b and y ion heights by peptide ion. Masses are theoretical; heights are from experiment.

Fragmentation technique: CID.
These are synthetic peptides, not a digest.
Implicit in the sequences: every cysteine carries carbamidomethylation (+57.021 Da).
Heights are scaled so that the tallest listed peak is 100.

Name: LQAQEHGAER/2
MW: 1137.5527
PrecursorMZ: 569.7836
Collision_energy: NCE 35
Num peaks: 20
175.119 17 y1
242.150 29 b2
285.143 2 y5^2
304.162 4 y2
313.187 15 b3
354.177 5 b6^2
375.199 7 y3
413.694 6 y7^2
432.220 43 y4
441.246 10 b4
449.212 99 y8^2
482.728 7 b9^2
513.242 36 y9^2
698.322 53 y6
707.347 40 b6
764.369 24 b7
826.380 29 y7
897.417 100 y8
964.448 9 b9
1025.476 4 y9

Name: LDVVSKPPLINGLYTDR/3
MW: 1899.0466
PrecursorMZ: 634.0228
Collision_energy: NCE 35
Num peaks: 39
229.118 8 b2
277.632 1 y4^2
290.146 1 y2
328.187 18 b3
334.174 1 y5^2
362.685 1 y6^2
370.221 1 b7^2
391.194 8 y3
418.747 1 b8^2
419.706 5 y7^2
427.255 12 b4
475.289 1 b9^2
476.248 3 y8^2
514.287 4 b5
531.832 5 b10^2
532.790 1 y9^2
554.257 34 y4
581.317 4 y10^2
588.853 6 b11^2
617.364 9 b12^2
629.843 1 y11^2
642.382 4 b6
667.341 5 y5
693.891 16 y12^2
724.362 12 y6
737.407 100 y13^2
739.435 2 b7
755.437 4 b14^2
805.961 1 b15^2
836.488 77 b8
838.405 14 y7
863.475 1 b16^2
949.572 5 b9
951.489 3 y8
1062.656 4 b10
1064.573 2 y9
1161.626 1 y10
1233.720 1 b12
1258.679 1 y11

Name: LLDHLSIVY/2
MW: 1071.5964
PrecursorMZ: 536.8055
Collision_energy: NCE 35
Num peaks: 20
182.081 35 y1
227.175 1 b2
281.150 14 y2
342.202 1 b3
366.208 1 y6^2
394.234 2 y3
396.734 1 b7^2
423.721 2 y7^2
446.269 24 b8^2
479.261 1 b4
480.263 1 y8^2
481.266 1 y4
592.345 2 b5
594.350 1 y5
679.377 3 b6
731.409 1 y6
792.461 29 b7
846.436 3 y7
891.530 100 b8
959.520 1 y8

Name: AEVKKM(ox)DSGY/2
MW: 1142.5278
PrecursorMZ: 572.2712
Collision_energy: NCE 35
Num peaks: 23
182.081 9 y1
201.087 8 b2
239.103 3 y2
300.155 3 b3
326.135 7 y3
352.194 1 b6^2
409.707 6 b7^2
422.697 14 y7^2
428.250 4 b4
441.162 10 y4
453.223 3 b8^2
472.231 100 y8^2
481.734 91 b9^2
536.753 9 y9^2
556.345 4 b5
588.197 2 y5
703.381 4 b6
716.292 20 y6
818.408 16 b7
844.387 11 y7
905.440 3 b8
943.455 7 y8
962.461 4 b9

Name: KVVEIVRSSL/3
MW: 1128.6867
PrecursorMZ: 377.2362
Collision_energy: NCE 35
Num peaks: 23
132.102 7 y1
164.123 1 b3^2
228.171 6 b2
228.644 6 b4^2
281.171 15 y5^2
285.186 8 b5^2
306.166 3 y3
327.239 7 b3
334.721 33 b6^2
337.713 9 y6^2
402.235 100 y7^2
412.771 14 b7^2
451.769 2 y8^2
456.282 25 b4
456.287 25 b8^2
462.267 25 y4
499.803 89 b9^2
501.303 97 y9^2
561.336 22 y5
569.366 22 b5
668.434 1 b6
674.420 2 y6
824.535 1 b7

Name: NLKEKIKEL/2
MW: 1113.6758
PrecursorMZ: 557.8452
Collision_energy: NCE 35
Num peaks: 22
228.134 19 b2
243.140 39 b4^2
261.145 7 y2
307.187 1 b5^2
356.229 8 b3
363.729 1 b6^2
380.234 1 y6^2
389.239 29 y3
427.777 50 b7^2
444.282 63 y7^2
485.272 23 b4
492.298 91 b8^2
500.824 100 y8^2
502.324 35 y4
613.367 15 b5
630.419 28 y5
726.451 35 b6
759.461 63 y6
854.546 33 b7
887.556 68 y7
983.588 4 b8
1000.640 1 y8

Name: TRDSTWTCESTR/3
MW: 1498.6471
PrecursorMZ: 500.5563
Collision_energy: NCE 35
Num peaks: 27
175.119 15 y1
182.103 1 y3^2
187.095 2 b3^2
258.156 9 b2
276.167 6 y2
281.135 4 b5^2
326.640 15 y5^2
363.199 18 y3
373.183 16 b3
374.175 24 b6^2
377.163 24 y6^2
424.698 32 b7^2
460.215 14 b4
470.203 21 y7^2
492.241 100 y4
504.714 1 b8^2
561.263 15 b5
564.243 3 y9^2
569.235 20 b9^2
612.751 10 b10^2
652.272 34 y5
663.275 9 b11^2
699.807 13 y11^2
747.342 14 b6
753.320 12 y6
848.390 6 b7
939.399 1 y7

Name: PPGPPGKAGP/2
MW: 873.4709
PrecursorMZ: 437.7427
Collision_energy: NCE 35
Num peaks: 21
173.092 6 y2
195.113 5 b2
215.126 2 y5^2
244.129 4 y3
252.134 7 b3
312.179 21 y7^2
316.182 4 b7^2
349.187 6 b4
372.224 6 y4
380.211 11 b9^2
389.216 100 y9^2
429.246 55 y5
446.240 3 b5
503.261 2 b6
526.298 19 y6
623.351 11 y7
631.356 11 b7
680.373 14 y8
702.393 5 b8
759.415 10 b9
777.425 12 y9

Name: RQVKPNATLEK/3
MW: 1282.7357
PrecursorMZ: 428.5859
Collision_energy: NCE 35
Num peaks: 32
143.087 1 b2^2
147.113 32 y1
195.123 1 y3^2
256.669 1 b4^2
276.155 5 y2
281.166 1 y5^2
285.167 7 b2
305.195 8 b5^2
338.187 1 y6^2
362.217 5 b6^2
384.235 61 b3
386.714 68 y7^2
389.239 10 y3
397.735 10 b7^2
448.259 9 b8^2
450.761 1 y8^2
490.287 23 y4
500.295 2 y9^2
504.801 36 b9^2
512.330 73 b4
561.324 32 y5
564.325 5 y10^2
569.322 100 b10^2
609.383 2 b5
675.367 11 y6
723.426 3 b6
772.420 25 y7
794.463 2 b7
895.511 1 b8
900.515 1 y8
999.583 1 y9
1008.595 1 b9

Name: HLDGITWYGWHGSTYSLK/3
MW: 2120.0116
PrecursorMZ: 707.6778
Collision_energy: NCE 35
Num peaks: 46
251.150 12 b2
260.197 1 y2
319.169 1 b6^2
347.229 2 y3
366.177 3 b3
412.208 1 b7^2
423.199 1 b4
446.730 13 y8^2
510.292 2 y4
522.251 1 b9^2
536.283 6 b5
539.769 4 y9^2
568.280 8 y10^2
611.340 2 y5
615.291 2 b10^2
637.330 4 b6
649.812 8 y11^2
683.820 13 b11^2
698.372 4 y6
712.331 1 b12^2
742.852 7 y12^2
755.393 30 y7
755.847 30 b13^2
793.375 16 y13^2
806.371 2 b14^2
823.410 8 b7
849.917 2 y14^2
878.428 26 y15^2
887.902 3 b15^2
892.452 18 y8
931.418 6 b16^2
935.942 100 y16^2
986.473 5 b8
987.960 5 b17^2
992.484 31 y17^2
1043.495 9 b9
1078.532 4 y9
1135.553 12 y10
1229.574 9 b10
1298.616 4 y11
1366.633 1 b11
1484.696 1 y12
1510.686 1 b13
1585.743 1 y13
1611.734 1 b14
1755.849 1 y15

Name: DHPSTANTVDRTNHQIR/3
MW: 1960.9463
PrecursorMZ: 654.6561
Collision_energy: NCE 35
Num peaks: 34
219.093 1 b4^2
253.093 100 b2
277.164 1 y4^2
288.203 2 y2
305.135 1 b6^2
350.146 2 b3
362.156 1 b7^2
384.709 1 y6^2
412.680 1 b8^2
416.262 1 y3
437.178 3 b4
462.760 24 y7^2
520.273 5 y8^2
538.226 4 b5
553.320 6 y4
597.779 13 b11^2
609.263 9 b6
620.331 14 y10^2
667.363 1 y5
677.353 7 y11^2
705.324 2 b13^2
712.871 12 y12^2
763.395 18 y13^2
768.411 3 y6
773.853 2 b14^2
806.911 44 y14^2
837.883 7 b15^2
894.425 7 b16^2
923.422 1 b9
923.967 1 y16^2
924.512 7 y7
1038.449 3 b10
1039.539 4 y8
1194.550 1 b11